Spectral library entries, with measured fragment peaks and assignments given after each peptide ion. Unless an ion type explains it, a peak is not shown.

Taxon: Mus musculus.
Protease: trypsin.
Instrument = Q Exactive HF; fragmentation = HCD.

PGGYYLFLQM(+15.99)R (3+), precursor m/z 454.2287
Mz 120.081, y 100, label immonium F
Mz 136.076, y 13, label immonium Y
Mz 155.081, y 3, label b2
Mz 175.119, y 19, label y1
Mz 212.103, y 9, label b3
Mz 217.097, y 7, label y3-NH3 2+
Mz 233.165, y 7, label int. LF-CO
Mz 258.157, y 3, label y2-CH4SO
Mz 261.160, y 3, label int. LF
Mz 282.152, y 3, label y4 2+
Mz 322.154, y 4, label y2
Mz 347.171, y 15, label y5-NH3 2+
Mz 375.166, y 18, label b4
Mz 386.215, y 19, label y3-CH4SO
Mz 450.213, y 19, label y3
Mz 499.299, y 27, label y4-CH4SO
Mz 510.235, y 22, label a5
Mz 538.229, y 23, label b5
Mz 563.297, y 18, label y4
Mz 623.319, y 12, label a6
Mz 646.364, y 21, label y5-CH4SO
Mz 651.313, y 12, label b6
Mz 710.365, y 11, label y5
Conf.: 99%

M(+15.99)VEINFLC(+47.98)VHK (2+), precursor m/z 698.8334
Mz 102.055, y 16, label immonium E
Mz 110.072, y 48, label immonium H
Mz 120.081, y 58, label immonium F
Mz 129.102, y 59, label y1-H2O
Mz 130.086, y 24, label y1-NH3
Mz 147.113, y 47, label y1
Mz 183.113, y 16, label b2-CH4SO
Mz 219.116, y 100, label a2
Mz 247.111, y 61, label b2
Mz 266.162, y 36, label y2-H2O
Mz 284.172, y 95, label y2
Mz 312.155, y 17, label b3-CH4SO
Mz 376.154, y 54, label b3
Mz 383.241, y 27, label y3
Mz 534.234, y 50, label y4
Mz 647.318, y 17, label y5
Mz 794.387, y 13, label y6
Mz 908.428, y 20, label y7
Conf.: 90%

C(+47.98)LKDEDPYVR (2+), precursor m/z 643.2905
Mz 136.076, y 5, label immonium Y
Mz 175.119, y 21, label y1
Mz 393.180, y 6, label b3
Mz 488.199, y 21, label int. KDED
Mz 502.739, y 16, label y8-NH3 2+
Mz 508.207, y 5, label b4
Mz 511.251, y 100, label y8 2+
Mz 534.304, y 94, label y4
Mz 567.793, y 14, label y9 2+
Mz 634.285, y 5, label precursor-H2O 2+
Mz 649.330, y 12, label y5
Mz 778.374, y 13, label y6
Mz 893.400, y 50, label y7
Conf.: 90%